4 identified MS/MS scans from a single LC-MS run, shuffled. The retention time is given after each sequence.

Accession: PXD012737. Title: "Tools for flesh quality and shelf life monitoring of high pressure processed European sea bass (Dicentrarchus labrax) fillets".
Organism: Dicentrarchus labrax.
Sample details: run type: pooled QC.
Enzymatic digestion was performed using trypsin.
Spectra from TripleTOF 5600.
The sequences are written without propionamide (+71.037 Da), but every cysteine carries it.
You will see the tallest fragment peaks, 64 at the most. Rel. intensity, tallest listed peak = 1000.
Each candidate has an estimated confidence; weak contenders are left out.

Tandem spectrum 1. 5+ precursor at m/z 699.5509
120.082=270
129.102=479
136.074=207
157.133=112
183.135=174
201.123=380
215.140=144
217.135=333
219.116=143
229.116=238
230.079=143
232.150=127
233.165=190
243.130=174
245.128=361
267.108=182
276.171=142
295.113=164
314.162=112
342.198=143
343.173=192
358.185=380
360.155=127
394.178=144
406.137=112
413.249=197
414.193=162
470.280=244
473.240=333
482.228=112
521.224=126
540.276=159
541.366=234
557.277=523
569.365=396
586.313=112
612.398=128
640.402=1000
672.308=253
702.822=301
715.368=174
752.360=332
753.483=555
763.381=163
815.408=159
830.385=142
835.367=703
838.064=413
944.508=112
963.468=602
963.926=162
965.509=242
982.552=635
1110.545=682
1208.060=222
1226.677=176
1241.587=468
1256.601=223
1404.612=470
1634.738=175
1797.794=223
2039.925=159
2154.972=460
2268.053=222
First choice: KVEIVAINDPFIDLEYMVYMFKYDSTHGR
Estimated probability: 99%
Fragment ions: 557.277 (y5); 672.308 (y6 +D); 835.367 (y7 +Y); 963.468 (y8 +K); 482.228 (y8^2+); 1110.545 (y9 +F); 1241.587 (y10 +M); 1404.612 (y11 +Y); 702.822 (y11^2+); 752.360 (y12^2+ +V); 1634.738 (y13 +M); 1797.794 (y14 +Y); 963.926 (y15^2+ +E); 2039.925 (y16 +L); 2154.972 (y17 +D); 2268.053 (y18 +I); 1208.060 (y19^2+ +F); 1256.601 (y20^2+ +P); 838.064 (y20^3+); 569.365 (b5); 640.402 (b6 +A); 753.483 (b7 +I); 982.552 (b9 +ND); 1226.677 (b11 +PF); 473.240 (y8-H2O^2+); 541.366 (a5); 201.123 (int VE-CO); 217.135 (int PF-CO); 229.116 (int VE); 230.079 (int ND); 245.128 (int PF); 276.171 (int FK); 295.113 (int YM); 360.155 (int DPF); 394.178 (int YMV); 521.224 (int DLEY); 715.368 (int PFIDLE); 120.082 (immonium F); 136.074 (immonium Y)
RT (min): 48.1

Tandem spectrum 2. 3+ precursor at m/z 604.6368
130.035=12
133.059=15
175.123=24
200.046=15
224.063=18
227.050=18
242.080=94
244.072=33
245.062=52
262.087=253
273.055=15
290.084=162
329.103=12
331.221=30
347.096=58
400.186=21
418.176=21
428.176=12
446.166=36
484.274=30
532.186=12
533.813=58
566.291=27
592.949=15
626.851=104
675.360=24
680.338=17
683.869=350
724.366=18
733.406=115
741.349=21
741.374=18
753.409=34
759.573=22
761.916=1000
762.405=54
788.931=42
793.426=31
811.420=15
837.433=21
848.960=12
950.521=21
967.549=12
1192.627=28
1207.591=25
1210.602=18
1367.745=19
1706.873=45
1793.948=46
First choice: DCGVNWVILGHSERR
Estimated probability: 99%
Fragment ions: 331.221 (y2 +RR); 741.374 (y6); 967.549 (y8 +IL); 484.274 (y8^2+); 533.813 (y9^2+ +V); 626.851 (y10^2+ +W); 683.869 (y11^2+ +N); 733.406 (y12^2+ +V); 761.916 (y13^2+ +G); 290.084 (b2 +DC); 347.096 (b3 +G); 446.166 (b4 +V); 741.349 (b13^2+); 837.433 (y7-NH3); 950.521 (y8-NH3); 675.360 (y11-NH3^2+); 753.409 (y13-NH3^2+); 262.087 (a2); 418.176 (a4)
RT (min): 24.0

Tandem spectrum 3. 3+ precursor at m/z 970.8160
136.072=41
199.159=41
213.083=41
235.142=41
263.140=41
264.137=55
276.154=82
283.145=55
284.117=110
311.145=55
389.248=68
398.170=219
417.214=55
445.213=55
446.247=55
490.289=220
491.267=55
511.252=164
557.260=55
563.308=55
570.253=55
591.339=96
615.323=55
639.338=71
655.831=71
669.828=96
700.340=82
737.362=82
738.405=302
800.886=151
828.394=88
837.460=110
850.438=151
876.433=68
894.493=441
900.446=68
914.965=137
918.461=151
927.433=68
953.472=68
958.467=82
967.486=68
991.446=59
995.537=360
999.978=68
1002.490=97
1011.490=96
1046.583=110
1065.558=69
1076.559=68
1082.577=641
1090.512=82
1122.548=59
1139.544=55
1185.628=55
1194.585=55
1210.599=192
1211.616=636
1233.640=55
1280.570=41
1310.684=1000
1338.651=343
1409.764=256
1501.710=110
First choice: DPANIKWGEAGAQYVVESTGVFTTIEK
Estimated probability: 90%
Fragment ions: 276.154 (y2 +EK); 490.289 (y4 +TI); 591.339 (y5 +T); 738.405 (y6 +F); 837.460 (y7 +V); 894.493 (y8 +G); 995.537 (y9 +T); 1082.577 (y10 +S); 1211.616 (y11 +E); 1310.684 (y12 +V); 1409.764 (y13 +V); 914.965 (y17^2+); 398.170 (b4); 511.252 (b5 +I); 639.338 (b6 +K); 1011.490 (b9 +WGE); 1139.544 (b11 +AG); 1210.599 (b12 +A); 1338.651 (b13 +Q); 669.828 (b13^2+); 1501.710 (b14 +Y); 800.886 (b15^2+ +V); 850.438 (b16^2+ +V); 958.467 (b18^2+ +ES); 1065.558 (y10-NH3); 1194.585 (y11-NH3); 999.978 (b19-H2O^2+); 235.142 (int YV-CO); 263.140 (int YV)
RT (min): 40.7

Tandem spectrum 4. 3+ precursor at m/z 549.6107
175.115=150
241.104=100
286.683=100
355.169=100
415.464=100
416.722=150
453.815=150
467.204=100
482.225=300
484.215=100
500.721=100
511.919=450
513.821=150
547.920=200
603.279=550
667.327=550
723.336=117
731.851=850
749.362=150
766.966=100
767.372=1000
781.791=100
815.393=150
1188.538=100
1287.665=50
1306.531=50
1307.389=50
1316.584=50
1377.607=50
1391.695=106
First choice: LAEKDEEMEQIRR
Estimated probability: 99%
Fragment ions: 175.115 (y1 +R); 286.683 (y4^2+ +QIR); 416.722 (y6^2+ +ME); 603.279 (y9^2+ +DEE); 667.327 (y10^2+ +K); 731.851 (y11^2+ +E); 767.372 (y12^2+ +A); 815.393 (b7); 1316.584 (b11); 1188.538 (y9-NH3); 723.336 (y11-NH3^2+)
RT (min): 7.3